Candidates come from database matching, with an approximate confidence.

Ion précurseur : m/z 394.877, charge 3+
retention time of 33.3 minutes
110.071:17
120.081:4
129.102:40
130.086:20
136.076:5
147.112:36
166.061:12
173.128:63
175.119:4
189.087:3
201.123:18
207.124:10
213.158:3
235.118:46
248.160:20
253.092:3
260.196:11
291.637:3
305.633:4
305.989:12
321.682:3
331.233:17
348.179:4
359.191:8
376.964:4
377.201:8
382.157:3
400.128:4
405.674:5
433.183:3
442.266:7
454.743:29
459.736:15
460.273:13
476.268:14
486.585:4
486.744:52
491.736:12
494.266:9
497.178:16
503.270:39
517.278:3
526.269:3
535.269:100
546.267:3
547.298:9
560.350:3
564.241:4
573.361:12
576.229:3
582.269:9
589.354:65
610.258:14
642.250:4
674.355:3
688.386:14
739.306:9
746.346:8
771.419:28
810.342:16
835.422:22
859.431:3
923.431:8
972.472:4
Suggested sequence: IPHM[+15.9949]DIEALK
Match confidence: near certain
Formula: C52H87N13O16S; Matched intensity: 56%; Cleavages seen: 9 of 9; Source protein: Large ribosomal subunit protein uL1 (RPL10A, P62906); Neutral mass: 1181.609 Da; Residues the ladder does not order: none
Annotated peaks: imm. H (110.071) | y1-H2O (129.102) | y1-NH3 (130.086) | y1 (147.112) | y2 (260.196) | b5 2+ (305.633) | y3 (331.233) | HM[+15.9949]D internal (400.128) | y4-H2O (442.266) | y8-CH4SO 2+ (454.743) | y4 (460.273) | y8 2+ (486.744) | PHM[+15.9949]D internal (497.178) | y9-CH4SO 2+ (503.270) | y9-H2O 2+ (526.269) | y9 2+ (535.269) | b5-CH4SO (546.267) | y5 (573.361) | a5 (582.269) | b5 (610.258) | y6 (688.386) | PHM[+15.9949]DIE internal (739.306) | y7-CH4SO (771.419) | y7 (835.422) | b8-CH4SO (859.431) | b8 (923.431) | y8 (972.472)

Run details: The specimen is from Homo sapiens. Tandem mass spectra were obtained by HCD.